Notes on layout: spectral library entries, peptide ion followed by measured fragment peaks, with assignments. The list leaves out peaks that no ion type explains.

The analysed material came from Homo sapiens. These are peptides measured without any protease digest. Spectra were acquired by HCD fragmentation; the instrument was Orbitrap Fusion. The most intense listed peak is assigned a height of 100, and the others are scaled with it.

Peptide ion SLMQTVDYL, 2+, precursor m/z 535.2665
84.044, 6 (imm(Q-NH3)) / 86.096, 100 (imm(L/I)) / 101.071, 6 (imm(Q)) / 104.053, 19 (imm(M)) / 132.102, 61 (y1) / 136.076, 91 (imm(Y)) / 173.129, 42 (a2) / 201.124, 24 (b2) / 251.103, 23 (internal DY-CO) / 260.107, 17 (internal MQ) /
279.098, 15 (internal DY) / 295.166, 24 (y2) / 316.151, 5 (internal TVD) / 332.164, 7 (b3) / 410.193, 14 (y3) / 460.223, 12 (b4) / 526.261, 7 (p-H2O^2) / 543.261, 5 (b5-H2O) / 561.271, 9 (b5) / 610.309, 9 (y5) /
642.329, 13 (b6-H2O) / 660.340, 11 (b6) / 757.355, 6 (b7-H2O) / 775.366, 29 (b7) / 920.419, 14 (b8-H2O) / 938.429, 21 (b8)
Posterior probability: 99%

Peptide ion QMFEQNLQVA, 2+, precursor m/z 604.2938
86.096, 62 (imm(L/I)) / 101.071, 25 (a1) / 120.081, 37 (imm(F)) / 189.123, 74 (y2) / 260.106, 13 (b2) / 407.175, 12 (b3) / 518.207, 12 (b4-H2O) / 536.217, 19 (b4) / 664.276, 20 (b5) / 760.307, 18 (b6-H2O) /
761.294, 23 (b6-NH3) / 778.318, 55 (b6) / 874.377, 23 (b7-NH3) / 891.399, 23 (b7) / 1001.451, 12 (b8-H2O) / 1002.436, 29 (b8-NH3) / 1019.460, 100 (b8)
Posterior probability: 99%

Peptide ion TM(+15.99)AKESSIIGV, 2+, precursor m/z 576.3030
84.081, 15 (imm(K-NH3)) / 86.096, 100 (imm(L/I)) / 118.086, 19 (y1) / 157.097, 9 (y2-H2O) / 171.113, 11 (internal IG) / 175.108, 51 (y2) / 249.090, 20 (b2) / 288.192, 27 (y3) / 432.710, 16 (b8^2) / 489.252, 64 (b9^2) /
517.763, 30 (b10^2) / 567.298, 12 (p-H2O^2) / 733.317, 10 (b7-H2O) / 751.328, 23 (b7) / 800.413, 12 (b8-CH4SO) / 846.402, 19 (b8-H2O) / 864.412, 94 (b8) / 903.514, 11 (y9) / 977.496, 32 (b9)
Posterior probability: 99%